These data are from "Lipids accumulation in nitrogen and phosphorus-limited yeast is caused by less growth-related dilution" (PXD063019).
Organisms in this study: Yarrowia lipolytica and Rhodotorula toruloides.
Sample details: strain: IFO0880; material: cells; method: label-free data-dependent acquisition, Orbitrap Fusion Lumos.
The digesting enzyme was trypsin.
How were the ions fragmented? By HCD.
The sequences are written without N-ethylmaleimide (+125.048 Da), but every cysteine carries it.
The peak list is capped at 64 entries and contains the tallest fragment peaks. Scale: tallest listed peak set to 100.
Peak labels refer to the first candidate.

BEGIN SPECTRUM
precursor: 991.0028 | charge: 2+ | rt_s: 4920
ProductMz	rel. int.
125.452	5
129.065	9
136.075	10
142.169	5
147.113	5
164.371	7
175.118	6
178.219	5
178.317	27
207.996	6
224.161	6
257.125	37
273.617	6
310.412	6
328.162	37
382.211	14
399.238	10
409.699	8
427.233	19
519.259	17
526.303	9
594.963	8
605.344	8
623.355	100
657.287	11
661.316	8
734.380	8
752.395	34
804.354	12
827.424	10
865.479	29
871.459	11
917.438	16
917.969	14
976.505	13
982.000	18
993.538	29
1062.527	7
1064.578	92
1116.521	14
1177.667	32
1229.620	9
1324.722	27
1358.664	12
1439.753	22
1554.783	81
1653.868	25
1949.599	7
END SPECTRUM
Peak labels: y1 (147.113), y4 (526.303), y5 (623.355), y6 (752.395), y7 (865.479), y8 (993.538), y9 (1064.578), y10 (1177.667), y11 (1324.722), y12 (1439.753), y13 (1554.783), y14 (1653.868), y14^2 (827.424), b2 (129.065), b3 (257.125), b4 (328.162), b5 (427.233), b7 (657.287), b8 (804.354), b9 (917.438), b11 (1116.521), b12 (1229.620), b13 (1358.664), y5-H2O (605.344), y6-H2O (734.380), y8-NH3 (976.505), a5 (399.238), p-H2O^2 (982.000)
Candidate: AGQAVDDFIAQLEPHLEK
Est. probability: 99%
Modified residues: none | Molecular formula: C88H137N23O29 | Calculated mass: 1979.9953 Da | Backbone bonds with an ion: 14 of 17 | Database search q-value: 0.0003 | Stretches of unproven order: A1-G2, H15-E17